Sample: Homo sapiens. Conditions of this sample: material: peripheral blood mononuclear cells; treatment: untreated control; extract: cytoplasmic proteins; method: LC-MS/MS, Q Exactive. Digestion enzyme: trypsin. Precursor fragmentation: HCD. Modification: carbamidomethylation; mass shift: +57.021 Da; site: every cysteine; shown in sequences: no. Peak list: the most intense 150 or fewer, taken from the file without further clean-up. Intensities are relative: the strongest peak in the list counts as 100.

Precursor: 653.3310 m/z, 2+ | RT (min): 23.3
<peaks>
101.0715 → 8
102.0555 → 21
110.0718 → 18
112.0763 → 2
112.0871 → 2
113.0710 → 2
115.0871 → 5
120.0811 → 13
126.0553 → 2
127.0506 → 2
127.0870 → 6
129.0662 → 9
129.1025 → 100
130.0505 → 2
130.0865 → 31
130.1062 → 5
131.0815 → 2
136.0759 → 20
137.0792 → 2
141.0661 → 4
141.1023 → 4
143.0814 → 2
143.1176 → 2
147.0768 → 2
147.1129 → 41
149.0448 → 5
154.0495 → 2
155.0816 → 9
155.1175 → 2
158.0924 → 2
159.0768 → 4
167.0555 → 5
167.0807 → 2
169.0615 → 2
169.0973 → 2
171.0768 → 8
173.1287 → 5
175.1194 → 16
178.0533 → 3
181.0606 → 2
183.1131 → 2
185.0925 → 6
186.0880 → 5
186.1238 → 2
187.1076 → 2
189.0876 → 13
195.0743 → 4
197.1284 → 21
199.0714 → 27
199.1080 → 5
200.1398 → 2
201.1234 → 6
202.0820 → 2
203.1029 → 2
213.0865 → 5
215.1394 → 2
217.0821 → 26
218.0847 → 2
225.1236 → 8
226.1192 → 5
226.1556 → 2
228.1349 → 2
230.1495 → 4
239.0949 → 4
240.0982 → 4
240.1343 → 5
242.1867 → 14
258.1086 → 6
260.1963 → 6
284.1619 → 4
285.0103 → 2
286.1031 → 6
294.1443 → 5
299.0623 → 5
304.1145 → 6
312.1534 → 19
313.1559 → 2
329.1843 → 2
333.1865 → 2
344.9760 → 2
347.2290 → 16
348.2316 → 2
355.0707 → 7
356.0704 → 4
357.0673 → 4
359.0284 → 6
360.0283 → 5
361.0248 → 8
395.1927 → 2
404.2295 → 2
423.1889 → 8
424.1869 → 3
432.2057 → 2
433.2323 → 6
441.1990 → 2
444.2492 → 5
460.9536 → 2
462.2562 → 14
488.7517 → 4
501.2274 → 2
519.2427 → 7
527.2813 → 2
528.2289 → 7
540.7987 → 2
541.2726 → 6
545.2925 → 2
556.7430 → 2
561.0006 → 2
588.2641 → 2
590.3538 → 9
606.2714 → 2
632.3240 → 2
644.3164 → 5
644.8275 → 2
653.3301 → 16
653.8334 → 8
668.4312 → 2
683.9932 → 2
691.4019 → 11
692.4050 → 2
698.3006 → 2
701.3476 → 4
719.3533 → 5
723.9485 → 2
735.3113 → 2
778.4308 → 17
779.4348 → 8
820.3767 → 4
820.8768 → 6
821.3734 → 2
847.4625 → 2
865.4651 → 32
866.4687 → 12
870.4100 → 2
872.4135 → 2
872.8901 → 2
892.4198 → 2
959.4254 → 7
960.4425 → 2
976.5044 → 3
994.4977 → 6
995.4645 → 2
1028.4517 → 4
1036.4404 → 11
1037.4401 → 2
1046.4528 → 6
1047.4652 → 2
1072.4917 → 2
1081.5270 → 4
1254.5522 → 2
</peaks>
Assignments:
y1 +K 147.1129
y2 +L 260.1963
y3 +S 347.2290
y4 +D 462.2562
y5 +K 590.3538
y6 +T 691.4019
y7 +S 778.4308
y8 +S 865.4651
y8^2+ 433.2323
y9 +E 994.4977
y10 +S 1081.5270
y10^2+ 541.2726
b2 +(-17.03)-QL 225.1236
b3 +S 312.1534
b4 +E 441.1990
b5 +S 528.2289
b9 959.4254
b10 +S 1046.4528
y1-18 129.1025
y1-17 130.0865
y2-18 242.1867
y4-18 444.2492
y8-18 847.4625
y9-18 976.5044
y9-18^2+ 488.7517
b3-18 294.1443
b4-18 423.1889
b7-18 698.3006
b10-18 1028.4517
a2 197.1284
a3 284.1619
precursor-18^2+ 644.3164
precursor-17^2+ 644.8275
precursor^2+ 653.3301
SES-18 internal 286.1031
SES internal 304.1145
STKD internal 432.2057
Q immonium 101.0715
E immonium 102.0555
y1-18 isotope 130.1062
b3 isotope 313.1559
y3 isotope 348.2316
precursor^2+ isotope 653.8334
y6 isotope 692.4050
y7 isotope 779.4348
y8 isotope 866.4687
b10 isotope 1047.4652
Likeliest peptide: (-17.03)-QLSESSTKDSLK
Posterior probability: 0.99
PTMs: cyclisation to pyroglutamate on the N-terminus | Molecular formula: C54H92N14O23 | Precursor error: +1.1 ppm | Share of listed intensity explained: 54% | Cleavages seen: 10 of 11 | Protein: Rab11 family-interacting protein 1 (RAB11FIP1, Q6WKZ4) | Location: 380-391 | Taxon: Homo sapiens | Measured neutral mass: 1304.647 Da | Residues whose order the peaks leave open: Q1-L2